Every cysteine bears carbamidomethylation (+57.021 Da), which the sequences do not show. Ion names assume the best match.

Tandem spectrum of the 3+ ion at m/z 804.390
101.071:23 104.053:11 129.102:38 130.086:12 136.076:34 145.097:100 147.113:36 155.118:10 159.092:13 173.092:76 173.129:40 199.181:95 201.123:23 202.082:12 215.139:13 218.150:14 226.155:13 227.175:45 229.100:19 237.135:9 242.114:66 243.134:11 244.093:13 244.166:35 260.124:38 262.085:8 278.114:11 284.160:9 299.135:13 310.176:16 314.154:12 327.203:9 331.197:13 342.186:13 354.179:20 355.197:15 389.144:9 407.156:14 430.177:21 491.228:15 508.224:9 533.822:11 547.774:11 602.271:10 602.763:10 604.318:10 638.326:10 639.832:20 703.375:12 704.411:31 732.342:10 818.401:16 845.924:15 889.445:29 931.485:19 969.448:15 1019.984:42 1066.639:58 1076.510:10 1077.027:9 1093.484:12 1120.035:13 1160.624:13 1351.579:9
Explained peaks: 147.11 is y1 +K, 244.17 is y2 +P, 331.20 is y3 +S, 491.23 is y4 +C, 703.38 is y6 +LV, 818.40 is y7 +D, 931.49 is y8 +L, 1160.62 is y10 +TK, 845.92 is y15^2, 889.45 is y16^2 +S, 969.45 is y17^2 +C, 1019.98 is y18^2 +T, 1076.51 is y19^2 +I, 1120.04 is y20^2 +S, 173.09 is b2 +TA, 260.12 is b3 +S, 129.10 is y1-H2O, 130.09 is y1-NH3, 226.16 is y2-H2O, 242.11 is b3-H2O, 355.20 is b4-H2O, 145.10 is a2, 173.13 is int SI-CO, 201.12 is int SI, 215.14 is int IT, 262.09 is int TC, 159.09 is imm(W)
Best hit: TASITCSASGEWTKLDLVCSPK, probability 99%
Modifications: only the fixed ones
Intensity explained: 53%
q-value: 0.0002
Residues whose order the peaks leave open: T1-A2, A8-W12, T13-K14, L17-V18

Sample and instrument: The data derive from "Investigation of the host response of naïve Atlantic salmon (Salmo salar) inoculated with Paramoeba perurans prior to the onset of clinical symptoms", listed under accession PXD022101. The sample analysed here came from Salmo salar. Recorded for this sample: material: blood serum. Proteins were proteolysed with trypsin. MS instrument: Q Exactive | fragmentation: HCD.